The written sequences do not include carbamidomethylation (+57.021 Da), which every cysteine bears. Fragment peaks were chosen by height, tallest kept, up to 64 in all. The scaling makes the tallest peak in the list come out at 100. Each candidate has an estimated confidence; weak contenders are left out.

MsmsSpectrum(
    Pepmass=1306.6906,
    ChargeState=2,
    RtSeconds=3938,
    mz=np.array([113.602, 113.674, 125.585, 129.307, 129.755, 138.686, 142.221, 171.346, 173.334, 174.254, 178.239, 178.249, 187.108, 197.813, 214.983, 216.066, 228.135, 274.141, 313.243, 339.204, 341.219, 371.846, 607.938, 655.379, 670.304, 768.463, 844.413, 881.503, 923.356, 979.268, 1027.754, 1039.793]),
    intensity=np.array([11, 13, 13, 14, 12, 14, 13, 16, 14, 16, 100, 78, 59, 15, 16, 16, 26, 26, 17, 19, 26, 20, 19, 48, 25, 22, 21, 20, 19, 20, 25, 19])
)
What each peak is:
187.108,y2 +PA
274.141,y3 +S
228.135,b2 +NI
341.219,b3 +L
655.379,b7
768.463,b8 +I
339.204,IPQ internal
Proposed peptide: NILASGVIPQISSILGPCAGGAVYSPA
Assignment confidence: about even, 60%
Observed mass: 2611.367 Da

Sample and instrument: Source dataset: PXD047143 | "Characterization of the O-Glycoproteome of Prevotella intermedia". Organism(s): Prevotella intermedia ATCC 25611 = DSM 20706. Protease used: trypsin. Acquisition details: instrument Orbitrap Fusion Lumos, fragmentation HCD.